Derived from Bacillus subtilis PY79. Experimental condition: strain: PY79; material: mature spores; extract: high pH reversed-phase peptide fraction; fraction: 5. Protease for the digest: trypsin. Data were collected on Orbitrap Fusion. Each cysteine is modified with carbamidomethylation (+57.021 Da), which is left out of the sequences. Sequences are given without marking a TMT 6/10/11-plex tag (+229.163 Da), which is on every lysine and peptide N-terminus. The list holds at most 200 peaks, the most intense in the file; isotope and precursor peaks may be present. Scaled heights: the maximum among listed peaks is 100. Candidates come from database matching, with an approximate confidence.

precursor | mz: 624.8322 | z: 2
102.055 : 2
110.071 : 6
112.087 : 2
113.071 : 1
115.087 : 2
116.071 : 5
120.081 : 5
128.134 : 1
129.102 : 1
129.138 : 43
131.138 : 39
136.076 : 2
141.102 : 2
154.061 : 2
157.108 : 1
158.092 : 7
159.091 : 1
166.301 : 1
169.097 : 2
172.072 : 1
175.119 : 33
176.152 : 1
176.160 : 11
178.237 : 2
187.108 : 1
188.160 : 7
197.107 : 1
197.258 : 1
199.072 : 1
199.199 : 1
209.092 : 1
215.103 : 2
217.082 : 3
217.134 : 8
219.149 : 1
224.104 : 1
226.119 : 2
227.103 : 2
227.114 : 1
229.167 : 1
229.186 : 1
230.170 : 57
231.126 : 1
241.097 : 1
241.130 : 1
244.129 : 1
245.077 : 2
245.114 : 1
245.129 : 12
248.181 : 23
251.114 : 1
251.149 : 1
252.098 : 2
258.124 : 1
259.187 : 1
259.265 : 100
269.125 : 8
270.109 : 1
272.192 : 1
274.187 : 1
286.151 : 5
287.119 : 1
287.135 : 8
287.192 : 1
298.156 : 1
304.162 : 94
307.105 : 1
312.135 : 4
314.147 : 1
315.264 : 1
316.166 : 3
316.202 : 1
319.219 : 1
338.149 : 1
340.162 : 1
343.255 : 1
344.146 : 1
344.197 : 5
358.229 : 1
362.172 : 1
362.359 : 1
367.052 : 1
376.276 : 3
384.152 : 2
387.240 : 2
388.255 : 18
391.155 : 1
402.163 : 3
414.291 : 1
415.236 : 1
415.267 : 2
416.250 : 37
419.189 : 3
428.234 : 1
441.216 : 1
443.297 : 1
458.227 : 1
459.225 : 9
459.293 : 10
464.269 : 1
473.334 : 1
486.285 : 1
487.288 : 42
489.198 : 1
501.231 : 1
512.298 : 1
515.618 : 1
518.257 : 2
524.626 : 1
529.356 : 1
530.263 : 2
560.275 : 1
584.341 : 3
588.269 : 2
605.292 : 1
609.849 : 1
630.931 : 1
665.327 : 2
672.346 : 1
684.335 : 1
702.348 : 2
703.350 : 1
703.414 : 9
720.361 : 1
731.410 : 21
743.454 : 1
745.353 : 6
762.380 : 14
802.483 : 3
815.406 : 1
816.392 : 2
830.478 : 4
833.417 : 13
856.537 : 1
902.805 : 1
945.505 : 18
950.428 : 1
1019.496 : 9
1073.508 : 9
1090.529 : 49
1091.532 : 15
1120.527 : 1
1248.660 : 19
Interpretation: WAPFVDER, probability 99%
Modifications: only the fixed ones | Elemental formula: C56[13C]4H86N13[15N]O15 | Calculated monoisotopic mass: 1247.6502 Da | Error: -0.3 ppm | Matched intensity: 64% | Bonds covered: 7 of 7 | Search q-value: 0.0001 | Source protein: Uncharacterized FAD-linked oxidoreductase YvdP (yvdP, O06997) | Species: Bacillus subtilis
Identified fragments: 304.162: y2; 230.170: whole tag; 129.138: reporter ion; 487.288: b2; 131.138: reporter ion; 416.250: b1; 175.119: y1; 731.410: b4; 1248.660: precursor; 945.505: b6; 388.255: a1; 762.380: y6; 833.417: y7; 245.129: int(PF); 459.293: a2; 703.414: a4; 459.225: int(PFVD); 287.135: y2-NH3; 217.134: int(PF-CO); 158.092: y1-NH3; 745.353: y6-NH3; 286.151: y2-H2O; 120.081: imm. F; 344.197: int(PFV); 830.478: b5; 802.483: a5; 402.163: y3-NH3; 419.189: y3; 316.166: int(APF); 584.341: b3; 217.082: int(DE-CO); 665.327: y5; 169.097: int(AP); 112.087: imm. R-NH3; 245.077: int(DE); 816.392: y7-NH3; 588.269: int(PFVDE); 215.103: int(VD); 518.257: y4; 102.055: imm. E; 141.102: int(AP-CO); 362.172: int(FVD); 415.236: int(APFV); 501.231: y4-NH3; 815.406: y7-H2O; 128.134: reporter ion; 157.108: y1-H2O; 344.146: int(VDE); 159.091: imm. W; 187.108: int(VD-CO)